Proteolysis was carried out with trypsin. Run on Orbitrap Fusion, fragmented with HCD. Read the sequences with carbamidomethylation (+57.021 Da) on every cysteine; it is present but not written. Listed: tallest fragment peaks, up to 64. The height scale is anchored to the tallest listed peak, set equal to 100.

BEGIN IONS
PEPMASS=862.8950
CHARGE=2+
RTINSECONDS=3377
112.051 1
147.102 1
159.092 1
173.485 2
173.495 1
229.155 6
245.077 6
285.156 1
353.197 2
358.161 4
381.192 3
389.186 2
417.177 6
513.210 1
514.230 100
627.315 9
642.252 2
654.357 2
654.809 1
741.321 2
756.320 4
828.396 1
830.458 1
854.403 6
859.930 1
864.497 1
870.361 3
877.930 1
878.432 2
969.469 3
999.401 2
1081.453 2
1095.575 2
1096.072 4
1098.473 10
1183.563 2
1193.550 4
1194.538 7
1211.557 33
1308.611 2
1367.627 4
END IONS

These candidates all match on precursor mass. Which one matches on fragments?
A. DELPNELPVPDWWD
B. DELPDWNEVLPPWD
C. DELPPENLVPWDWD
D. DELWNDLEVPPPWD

B, namely DELPDWNEVLPPWD.

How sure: 99%
Peak assignments: 159.092 is Imm-W | 245.077 is b2 | 358.161 is b3 | 381.192 is PPW internal | 417.177 is y3 | 513.210 is PDWN internal | 514.230 is y4 | 627.315 is y5 | 642.252 is PDWNE internal | 741.321 is PDWNEV internal | 756.320 is b6 | 870.361 is b7 | 969.469 is y8 | 999.401 is b8 | 1081.453 is b9-NH3 | 1098.473 is b9 | 1183.563 is a10 | 1193.550 is b10-H2O | 1194.538 is b10-NH3 | 1211.557 is b10 | 1308.611 is b11 | 1367.627 is y11